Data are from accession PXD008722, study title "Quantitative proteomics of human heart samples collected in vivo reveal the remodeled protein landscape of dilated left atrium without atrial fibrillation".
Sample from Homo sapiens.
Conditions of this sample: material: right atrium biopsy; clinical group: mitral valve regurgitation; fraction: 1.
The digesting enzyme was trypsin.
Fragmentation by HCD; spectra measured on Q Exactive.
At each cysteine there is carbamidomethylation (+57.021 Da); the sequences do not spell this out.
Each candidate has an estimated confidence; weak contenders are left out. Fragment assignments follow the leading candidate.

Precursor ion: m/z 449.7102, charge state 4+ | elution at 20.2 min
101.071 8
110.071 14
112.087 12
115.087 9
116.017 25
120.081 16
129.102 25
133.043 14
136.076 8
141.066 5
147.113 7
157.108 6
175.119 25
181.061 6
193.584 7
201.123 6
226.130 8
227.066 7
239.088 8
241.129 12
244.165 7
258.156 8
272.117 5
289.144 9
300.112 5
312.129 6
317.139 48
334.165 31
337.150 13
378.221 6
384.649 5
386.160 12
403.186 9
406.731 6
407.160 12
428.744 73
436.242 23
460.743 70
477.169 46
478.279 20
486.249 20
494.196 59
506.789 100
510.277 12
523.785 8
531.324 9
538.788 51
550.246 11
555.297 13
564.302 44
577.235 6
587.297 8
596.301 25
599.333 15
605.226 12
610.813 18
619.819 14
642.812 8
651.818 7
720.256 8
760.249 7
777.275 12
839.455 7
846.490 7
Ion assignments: Q immonium = 101.071; R-17 immonium = 112.087; C(cam) immonium = 133.043; y(1)-18 = 157.108; y(1) = 175.119; b(3)^2 = 239.088; a(2) = 289.144; b(2)-17 = 300.112; b(2) = 317.139; y(7)-64^2 = 428.744; y(7)^2 = 460.743; b(3) = 477.169; y(8)-64^2 = 478.279; y(4)-64 = 486.249; y(9)-64^2 = 506.789; y(8)^2 = 510.277; y(9)^2 = 538.788; y(4) = 550.246; y(10)-64^2 = 564.302; a(4) = 577.235; y(10)-18^2 = 587.297; y(10)^2 = 596.301; y(5)-64 = 599.333; b(4) = 605.226; y(11)-17^2 = 651.818; b(5) = 720.256; b(6)-17 = 760.249; b(6) = 777.275
Rank 1: RCCQDGVTRLPM(ox)MR - low, 55%; RCCQDGVTRLPMM(ox)R - low, 45%
Observed mass: 1794.812 Da